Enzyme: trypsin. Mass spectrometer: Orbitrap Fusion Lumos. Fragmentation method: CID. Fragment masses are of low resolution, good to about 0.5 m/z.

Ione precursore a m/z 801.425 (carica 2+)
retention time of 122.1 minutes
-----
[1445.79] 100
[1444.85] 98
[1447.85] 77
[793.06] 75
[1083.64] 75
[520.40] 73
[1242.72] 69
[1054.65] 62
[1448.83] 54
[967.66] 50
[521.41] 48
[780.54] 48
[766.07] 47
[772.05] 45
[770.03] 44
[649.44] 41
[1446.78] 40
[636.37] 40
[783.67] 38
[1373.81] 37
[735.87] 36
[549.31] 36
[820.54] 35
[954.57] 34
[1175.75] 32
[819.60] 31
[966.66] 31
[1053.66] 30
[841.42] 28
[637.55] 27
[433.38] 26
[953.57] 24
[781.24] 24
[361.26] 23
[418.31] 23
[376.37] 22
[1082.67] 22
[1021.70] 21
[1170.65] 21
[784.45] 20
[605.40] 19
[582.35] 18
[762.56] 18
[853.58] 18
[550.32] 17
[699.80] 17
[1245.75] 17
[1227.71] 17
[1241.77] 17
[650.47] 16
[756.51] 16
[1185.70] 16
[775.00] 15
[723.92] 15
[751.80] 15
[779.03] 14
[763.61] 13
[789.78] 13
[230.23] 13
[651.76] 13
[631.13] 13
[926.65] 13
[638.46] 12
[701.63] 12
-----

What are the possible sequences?
(tmt)-MGMSFGLESGK(tmt), 99%

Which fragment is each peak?
y1 (376.37); y2 (433.38); y3 (520.40); y4 (649.44); y5 (762.56); y6 (819.60); y7 (966.66); y8 (1053.66); y10 (1241.77); b1 (361.26); b2 (418.31); b3 (549.31); b4 (636.37); b7 (953.57); b8 (1082.67); b3 13C (550.32); y4 13C (650.47)

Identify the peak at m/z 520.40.
That's y3 at m/z 520.40, in other words the last 3 residues (SGK), charge 1+.

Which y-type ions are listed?
y1, y2, y3, y4, y5, y6, y7, y8 and y10.